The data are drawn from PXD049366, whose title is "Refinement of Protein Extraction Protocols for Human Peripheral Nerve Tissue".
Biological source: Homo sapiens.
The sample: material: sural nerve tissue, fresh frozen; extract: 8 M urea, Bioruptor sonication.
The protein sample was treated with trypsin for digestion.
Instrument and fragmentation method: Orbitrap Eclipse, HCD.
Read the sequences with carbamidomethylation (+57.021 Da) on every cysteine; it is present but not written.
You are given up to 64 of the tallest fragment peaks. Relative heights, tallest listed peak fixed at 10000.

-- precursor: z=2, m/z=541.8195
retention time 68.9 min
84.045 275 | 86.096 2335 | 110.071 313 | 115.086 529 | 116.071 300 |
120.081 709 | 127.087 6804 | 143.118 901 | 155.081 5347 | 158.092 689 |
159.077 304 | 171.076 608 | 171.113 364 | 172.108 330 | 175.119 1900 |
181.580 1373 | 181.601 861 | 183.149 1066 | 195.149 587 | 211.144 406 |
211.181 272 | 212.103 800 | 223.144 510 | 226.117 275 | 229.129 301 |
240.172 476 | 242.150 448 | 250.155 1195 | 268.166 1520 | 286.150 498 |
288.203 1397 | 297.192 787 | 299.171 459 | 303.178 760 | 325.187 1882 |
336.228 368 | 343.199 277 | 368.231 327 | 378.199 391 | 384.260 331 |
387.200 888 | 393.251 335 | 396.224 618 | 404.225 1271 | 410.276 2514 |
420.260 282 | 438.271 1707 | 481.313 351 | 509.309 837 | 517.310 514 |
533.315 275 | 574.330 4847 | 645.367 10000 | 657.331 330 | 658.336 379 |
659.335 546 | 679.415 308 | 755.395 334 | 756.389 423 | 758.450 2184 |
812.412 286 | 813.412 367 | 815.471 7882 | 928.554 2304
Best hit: VIPGAAALNTR
Certainty: 90%
Calculated mass: 1081.6244 Da | Precursor mass error: +0.1 ppm | Bonds covered: 3 of 10 | Residues the ladder does not order: V1-A5, A7-T10
Assignments: 86.096 = imm L/I, 158.092 = y1-17, 175.119 = y1, 195.149 = b2-18, 226.117 = PGA internal, 268.166 = IPG internal, 299.171 = ALN internal, 410.276 = a5, 420.260 = b5-18, 438.271 = b5, 481.313 = a6, 509.309 = b6, 574.330 = y5, 645.367 = y6